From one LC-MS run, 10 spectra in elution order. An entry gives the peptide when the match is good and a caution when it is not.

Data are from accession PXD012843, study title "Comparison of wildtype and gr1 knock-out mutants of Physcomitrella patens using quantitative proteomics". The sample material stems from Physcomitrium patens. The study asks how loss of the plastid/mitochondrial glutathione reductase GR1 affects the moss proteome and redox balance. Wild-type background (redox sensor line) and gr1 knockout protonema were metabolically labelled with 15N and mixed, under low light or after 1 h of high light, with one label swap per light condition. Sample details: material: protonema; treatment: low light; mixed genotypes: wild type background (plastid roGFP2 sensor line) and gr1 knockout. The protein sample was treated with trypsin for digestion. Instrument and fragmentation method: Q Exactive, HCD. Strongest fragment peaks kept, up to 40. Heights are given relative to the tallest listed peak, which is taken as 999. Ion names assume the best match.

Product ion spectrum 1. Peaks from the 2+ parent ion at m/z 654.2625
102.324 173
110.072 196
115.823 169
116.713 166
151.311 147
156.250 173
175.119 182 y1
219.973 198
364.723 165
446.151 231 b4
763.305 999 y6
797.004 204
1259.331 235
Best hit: DSENVPC[Carbamidomethyl]TDDR
Probability correct: 0.85
Other candidates: something unlisted (prob. 0.15)
Explained intensity: 44%
Organism: Physcomitrium patens
Observed mass: 1306.510 Da

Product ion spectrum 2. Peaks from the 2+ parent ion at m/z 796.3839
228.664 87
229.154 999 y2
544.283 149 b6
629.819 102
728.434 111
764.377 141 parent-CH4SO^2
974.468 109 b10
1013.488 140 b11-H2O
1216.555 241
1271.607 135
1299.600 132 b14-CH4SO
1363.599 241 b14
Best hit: SGSGVRPGFEGGQM[Oxidation]PL
Probability correct: 0.90
Explained intensity: 74%
Observed mass: 1590.753 Da

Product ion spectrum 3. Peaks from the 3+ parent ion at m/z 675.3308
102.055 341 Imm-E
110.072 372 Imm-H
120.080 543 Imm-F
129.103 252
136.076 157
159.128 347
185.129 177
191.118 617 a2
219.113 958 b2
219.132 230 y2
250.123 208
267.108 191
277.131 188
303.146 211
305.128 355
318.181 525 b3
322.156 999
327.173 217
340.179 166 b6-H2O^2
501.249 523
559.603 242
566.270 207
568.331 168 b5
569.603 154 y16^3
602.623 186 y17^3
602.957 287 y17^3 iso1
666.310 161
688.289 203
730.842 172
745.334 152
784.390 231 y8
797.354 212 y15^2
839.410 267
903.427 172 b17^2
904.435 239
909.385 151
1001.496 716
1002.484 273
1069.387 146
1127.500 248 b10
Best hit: AFVIHEAEDDLGKGGHELS
Probability correct: 0.90
Explained intensity: 44%
Observed mass: 2022.971 Da

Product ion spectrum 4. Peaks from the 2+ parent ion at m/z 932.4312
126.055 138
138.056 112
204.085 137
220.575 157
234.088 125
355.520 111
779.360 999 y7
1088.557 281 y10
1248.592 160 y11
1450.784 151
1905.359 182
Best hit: GSGTANQC[Carbamidomethyl]PIVPEGSDKF
Probability correct: 0.60
Other candidates: something unlisted (prob. 0.40)
Observed mass: 1862.848 Da

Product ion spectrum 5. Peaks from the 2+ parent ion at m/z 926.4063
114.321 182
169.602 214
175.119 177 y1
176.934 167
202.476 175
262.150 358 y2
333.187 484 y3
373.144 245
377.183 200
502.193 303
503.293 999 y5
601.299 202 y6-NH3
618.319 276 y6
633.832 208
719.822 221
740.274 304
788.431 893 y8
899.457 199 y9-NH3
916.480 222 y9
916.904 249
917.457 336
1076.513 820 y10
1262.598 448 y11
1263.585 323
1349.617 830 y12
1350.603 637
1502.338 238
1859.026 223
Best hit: GSNDESWC[Carbamidomethyl]QGLDGLASR
Probability correct: 0.99
Explained intensity: 58%
Organism: Physcomitrium patens
Observed mass: 1850.798 Da

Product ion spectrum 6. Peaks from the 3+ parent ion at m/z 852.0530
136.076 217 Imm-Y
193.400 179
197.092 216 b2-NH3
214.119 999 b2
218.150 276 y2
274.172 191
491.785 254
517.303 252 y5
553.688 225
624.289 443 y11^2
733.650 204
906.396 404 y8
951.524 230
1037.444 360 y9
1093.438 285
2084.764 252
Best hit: VNVDYDTHSFGAPIMNC[Carbamidomethyl]DEAVAK with an M+1 precursor
Probability correct: 0.90
Explained intensity: 64%
Organism: Physcomitrium patens
Observed mass: 2553.137 Da (M+1 peak)

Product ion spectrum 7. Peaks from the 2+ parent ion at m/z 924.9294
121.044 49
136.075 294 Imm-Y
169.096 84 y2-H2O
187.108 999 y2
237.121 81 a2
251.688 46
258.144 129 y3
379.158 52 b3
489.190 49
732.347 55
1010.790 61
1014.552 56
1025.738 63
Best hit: TYNFDNM[Oxidation]KDGLYIAPA
Probability correct: 0.60
Other candidates: something unlisted (prob. 0.40)
Observed mass: 1847.844 Da

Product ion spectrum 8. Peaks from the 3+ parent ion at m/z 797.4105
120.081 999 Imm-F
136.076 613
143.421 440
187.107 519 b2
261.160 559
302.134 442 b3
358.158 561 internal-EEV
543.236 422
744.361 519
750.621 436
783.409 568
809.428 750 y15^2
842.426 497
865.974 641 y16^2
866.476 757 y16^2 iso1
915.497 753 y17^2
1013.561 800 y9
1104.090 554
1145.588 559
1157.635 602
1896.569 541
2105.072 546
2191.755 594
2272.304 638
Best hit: VSDEEVIFLTGADPKDDALNLK with an M+1 precursor
Probability correct: 0.90
Explained intensity: 43%
Organism: Physcomitrium patens
Observed mass: 2389.210 Da (M+1 peak)

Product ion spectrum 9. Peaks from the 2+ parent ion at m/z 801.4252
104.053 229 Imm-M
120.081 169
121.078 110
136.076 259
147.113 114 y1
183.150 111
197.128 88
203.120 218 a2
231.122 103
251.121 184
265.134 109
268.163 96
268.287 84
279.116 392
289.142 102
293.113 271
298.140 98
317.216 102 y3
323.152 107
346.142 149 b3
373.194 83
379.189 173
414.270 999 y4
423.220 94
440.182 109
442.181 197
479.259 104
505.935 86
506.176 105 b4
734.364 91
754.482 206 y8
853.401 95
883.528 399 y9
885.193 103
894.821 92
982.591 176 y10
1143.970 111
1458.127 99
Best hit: MVDC[Carbamidomethyl]LVEGGIIPGIK with an M+1 precursor
Probability correct: 0.99
Explained intensity: 42%
Organism: Physcomitrium patens
Observed mass: 1600.836 Da (M+1 peak)

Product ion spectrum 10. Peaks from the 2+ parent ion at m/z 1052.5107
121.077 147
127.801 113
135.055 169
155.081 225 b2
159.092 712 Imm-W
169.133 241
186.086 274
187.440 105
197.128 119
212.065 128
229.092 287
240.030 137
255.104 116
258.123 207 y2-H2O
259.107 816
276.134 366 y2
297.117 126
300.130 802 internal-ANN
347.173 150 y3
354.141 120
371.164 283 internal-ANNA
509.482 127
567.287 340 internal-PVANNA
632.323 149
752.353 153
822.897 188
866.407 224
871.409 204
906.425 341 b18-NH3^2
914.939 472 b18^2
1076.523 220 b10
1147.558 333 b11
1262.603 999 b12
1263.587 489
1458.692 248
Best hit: GPLENLSDHLADPVANNAWA
Probability correct: 0.90
Explained intensity: 54%
Organism: Physcomitrium patens
Observed mass: 2103.007 Da